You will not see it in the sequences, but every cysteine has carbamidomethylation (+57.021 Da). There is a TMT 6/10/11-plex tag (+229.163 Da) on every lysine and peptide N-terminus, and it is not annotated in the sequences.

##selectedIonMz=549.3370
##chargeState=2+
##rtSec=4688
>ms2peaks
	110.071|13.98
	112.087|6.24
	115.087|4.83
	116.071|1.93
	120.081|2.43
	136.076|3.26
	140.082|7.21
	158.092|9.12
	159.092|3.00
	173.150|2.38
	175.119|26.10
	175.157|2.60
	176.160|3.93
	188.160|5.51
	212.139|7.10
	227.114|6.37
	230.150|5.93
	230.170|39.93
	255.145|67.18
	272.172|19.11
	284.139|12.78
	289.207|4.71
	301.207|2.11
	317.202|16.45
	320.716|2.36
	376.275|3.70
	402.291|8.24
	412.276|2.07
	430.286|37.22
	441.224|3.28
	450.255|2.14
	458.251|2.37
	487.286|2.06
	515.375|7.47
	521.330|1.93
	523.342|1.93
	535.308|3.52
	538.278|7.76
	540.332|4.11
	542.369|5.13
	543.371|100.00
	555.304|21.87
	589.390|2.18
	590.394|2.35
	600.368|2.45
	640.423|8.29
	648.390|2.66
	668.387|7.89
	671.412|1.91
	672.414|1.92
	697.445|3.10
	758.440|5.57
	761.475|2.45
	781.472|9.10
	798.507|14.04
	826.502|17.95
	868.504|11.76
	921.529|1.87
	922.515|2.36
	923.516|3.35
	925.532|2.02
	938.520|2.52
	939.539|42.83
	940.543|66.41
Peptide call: SLLPWPR
Reliability: very high
Alternative assignments: none in contention
Modified residues: only the fixed ones
Formula: C50[13C]4H85N12[15N]O11
Precursor error: -0.1 ppm
Share of listed intensity explained: 65%
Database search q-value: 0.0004
From protein: Nitrogen assimilation regulatory protein (Synpcc7942_1527, Q31N12)
Position in protein: 498-504
Organism: Synechococcus elongatus
Order taken from the database: none
Matched peaks: [(175.119, "y1"), (272.172, "y2"), (458.251, "y3"), (555.304, "y4"), (668.387, "y5"), (781.472, "y6"), (317.202, "b1"), (430.286, "b2"), (543.371, "b3"), (640.423, "b4"), (826.502, "b5"), (158.092, "y1-17"), (255.145, "y2-17"), (441.224, "y3-17"), (538.278, "y4-17"), (412.276, "b2-18"), (289.207, "a1"), (402.291, "a2"), (515.375, "a3"), (798.507, "a5"), (540.332, "precursor-18^2+"), (284.139, "int(PW)"), (112.087, "imm. R-17"), (159.092, "imm. W"), (230.170, "intact tag")]

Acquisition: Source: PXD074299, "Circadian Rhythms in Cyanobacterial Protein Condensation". Origin (species): Synechococcus elongatus PCC 7942 = FACHB-805. Pellet and supernatant proteins chloroform-methanol extracted, trypsin digested, TMT labelled and fractionated; nano C18 Reprosil column, 180 min ACN gradient, Orbitrap Fusion Lumos DDA top20 HCD. Digest: trypsin. Instrument and fragmentation method: Orbitrap Fusion Lumos, HCD.